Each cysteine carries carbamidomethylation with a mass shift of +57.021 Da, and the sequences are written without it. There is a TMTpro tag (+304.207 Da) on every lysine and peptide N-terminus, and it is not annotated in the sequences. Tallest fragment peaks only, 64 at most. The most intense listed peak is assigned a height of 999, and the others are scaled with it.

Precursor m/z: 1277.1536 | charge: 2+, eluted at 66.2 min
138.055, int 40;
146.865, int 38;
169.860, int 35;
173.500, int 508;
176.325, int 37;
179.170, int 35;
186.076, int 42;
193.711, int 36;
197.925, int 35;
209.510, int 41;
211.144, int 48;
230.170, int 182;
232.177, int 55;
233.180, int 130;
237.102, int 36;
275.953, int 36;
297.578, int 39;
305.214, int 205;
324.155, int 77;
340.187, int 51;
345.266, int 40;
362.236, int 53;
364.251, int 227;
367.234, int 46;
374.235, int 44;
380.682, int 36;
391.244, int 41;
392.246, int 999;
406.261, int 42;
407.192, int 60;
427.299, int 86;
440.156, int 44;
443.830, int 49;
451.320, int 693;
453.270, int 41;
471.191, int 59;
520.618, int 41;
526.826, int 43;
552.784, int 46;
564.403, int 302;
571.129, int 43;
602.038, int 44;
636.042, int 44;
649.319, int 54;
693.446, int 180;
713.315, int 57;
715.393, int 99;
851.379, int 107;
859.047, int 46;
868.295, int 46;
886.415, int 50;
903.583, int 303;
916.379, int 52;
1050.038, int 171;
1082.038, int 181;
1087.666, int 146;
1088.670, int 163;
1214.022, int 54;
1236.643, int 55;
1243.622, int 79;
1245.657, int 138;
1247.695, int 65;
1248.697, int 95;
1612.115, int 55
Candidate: SPPEM(ox)LESDCPSPLELK
Posterior probability: 99%
Modified residues: oxidation on M5 | Calculated mass: 2552.2999 Da | Precursor mass error: -2.8 ppm | Matched intensity: 54% | Taxon: Rattus norvegicus | Measured neutral mass: 2552.293 Da | Residues the ladder does not order: P2-E4, M5-D9, P11-S12, P13-L14
Fragment annotation: [(211.144, "int. PL"), (305.214, "tag ion"), (324.155, "int. PPE"), (340.187, "int. PLE"), (364.251, "a1"), (392.246, "b1"), (451.320, "y1"), (453.270, "int. PLEL"), (471.191, "int. PPEM(ox)"), (564.403, "y2"), (693.446, "y3"), (713.315, "int. PPEM(ox)LE"), (715.393, "b4"), (903.583, "y5"), (1087.666, "y7"), (1088.670, "y7 isotope"), (1247.695, "y8"), (1248.697, "y8 isotope")]

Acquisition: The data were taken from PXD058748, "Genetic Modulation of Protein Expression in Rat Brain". The sample analysed here came from Rattus norvegicus. Sample conditions: material: whole brain. The peptides result from digestion with trypsin. Which instrument and fragmentation? Orbitrap Fusion and HCD.